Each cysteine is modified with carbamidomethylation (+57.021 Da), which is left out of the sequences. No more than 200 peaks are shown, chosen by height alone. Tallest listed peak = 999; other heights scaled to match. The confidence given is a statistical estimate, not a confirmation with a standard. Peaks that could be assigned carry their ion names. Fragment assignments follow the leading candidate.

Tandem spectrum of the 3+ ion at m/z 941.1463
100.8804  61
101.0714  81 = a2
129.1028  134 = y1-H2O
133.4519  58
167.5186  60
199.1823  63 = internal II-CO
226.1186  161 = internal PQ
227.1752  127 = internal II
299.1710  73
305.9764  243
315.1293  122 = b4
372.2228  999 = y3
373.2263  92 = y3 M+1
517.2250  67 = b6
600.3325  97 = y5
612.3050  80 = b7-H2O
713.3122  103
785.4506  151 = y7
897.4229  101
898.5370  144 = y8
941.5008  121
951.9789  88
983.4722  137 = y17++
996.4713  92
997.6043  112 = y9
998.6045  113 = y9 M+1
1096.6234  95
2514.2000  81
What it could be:
1. GAADTTIILSDEDFM(ox)EVVLGKLDPQK, 90%
Formula: C123H201N29O44S; Error: +2.4 ppm; Bond coverage: 8 of 25; Protein's organism: Homo sapiens; Neutral mass: 2820.417 Da; Order not fixed by the main ion series: G1-D4, S10-V17, G20-K21, L22-D23, P24-K26

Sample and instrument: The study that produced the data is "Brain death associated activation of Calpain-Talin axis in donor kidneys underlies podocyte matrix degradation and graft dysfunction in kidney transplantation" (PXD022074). The sample under study is from Homo sapiens. Conditions of this sample: run type: fraction series; material: kidney cortex biopsy, pooled; fraction: gel slice 09. The digesting enzyme was trypsin. Tandem mass spectra were obtained on Q Exactive HF.